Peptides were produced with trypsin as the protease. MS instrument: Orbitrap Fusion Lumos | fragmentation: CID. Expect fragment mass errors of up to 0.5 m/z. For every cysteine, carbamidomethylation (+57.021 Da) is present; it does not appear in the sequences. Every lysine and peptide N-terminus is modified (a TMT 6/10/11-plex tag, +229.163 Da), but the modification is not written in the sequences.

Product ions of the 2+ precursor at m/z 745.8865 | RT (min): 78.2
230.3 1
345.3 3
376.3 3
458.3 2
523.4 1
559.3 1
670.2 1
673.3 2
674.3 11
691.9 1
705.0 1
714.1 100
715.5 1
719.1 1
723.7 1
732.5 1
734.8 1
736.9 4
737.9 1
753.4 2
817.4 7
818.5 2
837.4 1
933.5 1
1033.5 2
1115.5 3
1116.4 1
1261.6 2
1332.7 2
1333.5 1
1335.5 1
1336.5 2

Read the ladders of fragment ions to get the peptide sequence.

Precursor neutral mass is 1489.758 Da (m/z 745.8865, charge state 2+).

The y series goes from the C-terminus, and its starting value is water plus a proton (19.018):
y1 376.3: +357.3 = K(+229.16)
y2 523.4: +147.1 = tentatively F, or M(+15.99)
y4 817.4: +294.0 = a gap that fits F + F, or F + M(+15.99), or M + Y, or M(+15.99) + M(+15.99) (order open)
From the last y ion to the intact peptide (MH+): 673.4 = a gap that fits K(+229.16) + S, after taking off the terminal +229.16 (order open)

Starting from a proton (1.007), the b series reads from the N-terminus:
b1 345.3: +344.3 = D with the terminal +229.16
b2 458.3: +113.0 = L/I
b3 559.3: +101.0 = T
b4 674.3: +115.0 = D
b5 837.4: +163.1 = Y
b7 1115.5: +278.1 = a gap that fits D + Y, or F + M, or M + M(+15.99) (order open)
From the end of the b ladder to the whole peptide (MH+, less water): 357.3 = K(+229.16)

Across the two ladders, b 837.4 to the complement of y 523.4: 131.0 = M

Combined: DLTDYM{147.1}K. These steps give only the mass of each gap. L stands for leucine or isoleucine, which have the same mass.

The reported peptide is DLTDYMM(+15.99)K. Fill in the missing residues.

147.1 Da is M(+15.99), whose residues add up to 147.035.
Calculated mass 1489.756 Da; observed 1489.758 Da.

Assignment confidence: 90%
Alternative assignments: DLTDYM(+15.99)MK, probability 10%
Annotation (best match): 345.3 = b1 | 376.3 = y1 | 458.3 = b2 | 523.4 = y2 | 559.3 = b3 | 674.3 = b4 | 736.9 = p-H2O++ | 817.4 = y4 | 818.5 = y4 isotope | 837.4 = b5 | 1115.5 = b7 | 1116.4 = b7 isotope